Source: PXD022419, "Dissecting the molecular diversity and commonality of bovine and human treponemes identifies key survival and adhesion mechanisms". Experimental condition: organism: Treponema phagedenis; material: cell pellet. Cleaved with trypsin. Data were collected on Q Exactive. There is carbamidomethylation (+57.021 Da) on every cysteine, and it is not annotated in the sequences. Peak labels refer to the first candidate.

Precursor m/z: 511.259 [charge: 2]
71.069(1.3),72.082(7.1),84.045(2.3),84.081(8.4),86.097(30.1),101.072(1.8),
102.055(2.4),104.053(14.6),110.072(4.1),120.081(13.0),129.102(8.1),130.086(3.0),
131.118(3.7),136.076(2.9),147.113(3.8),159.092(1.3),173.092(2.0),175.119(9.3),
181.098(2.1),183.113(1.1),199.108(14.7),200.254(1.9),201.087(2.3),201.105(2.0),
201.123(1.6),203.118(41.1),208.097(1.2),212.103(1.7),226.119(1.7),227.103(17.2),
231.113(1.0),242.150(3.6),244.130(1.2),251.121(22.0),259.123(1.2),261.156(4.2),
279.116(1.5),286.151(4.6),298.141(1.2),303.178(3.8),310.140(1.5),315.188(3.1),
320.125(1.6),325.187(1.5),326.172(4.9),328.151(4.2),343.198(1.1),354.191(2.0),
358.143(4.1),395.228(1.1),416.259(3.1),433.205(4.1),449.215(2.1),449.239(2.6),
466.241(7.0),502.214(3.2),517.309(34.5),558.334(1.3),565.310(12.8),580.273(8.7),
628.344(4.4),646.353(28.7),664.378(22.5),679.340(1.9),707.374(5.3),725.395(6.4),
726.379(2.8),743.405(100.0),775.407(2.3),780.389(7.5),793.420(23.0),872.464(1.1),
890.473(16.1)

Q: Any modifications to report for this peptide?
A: No, none to report.

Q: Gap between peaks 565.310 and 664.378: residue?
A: Between the peaks lies a gap of 99.068, matching valine (V), for which the residue mass is 99.068.

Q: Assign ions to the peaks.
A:
m/z 72.08: imm V
m/z 84.05: imm E-H2O
m/z 101.07: imm Q
m/z 102.06: imm E
m/z 104.05: imm M
m/z 136.08: imm Y
m/z 175.12: y1
m/z 201.11: a2
m/z 286.15: y2-NH3
m/z 303.18: y2
m/z 326.17: internal PEV
m/z 358.14: b3
m/z 449.22: y3-NH3
m/z 466.24: y3
m/z 565.31: y4
m/z 664.38: y5
m/z 775.41: y6-H2O
m/z 793.42: y6
m/z 872.46: y7-H2O
m/z 890.47: y7

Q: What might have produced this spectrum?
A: MPEVVYQR [almost certain]
Probable co-eluting peptide: IQTVFGDNK, charge 2, m/z 511.27; its peaks: y1 147.11, b2 242.15, y2 261.16, b3 343.20, y4 433.21, y5 580.27, b6 646.35, y6 679.34, y7 780.39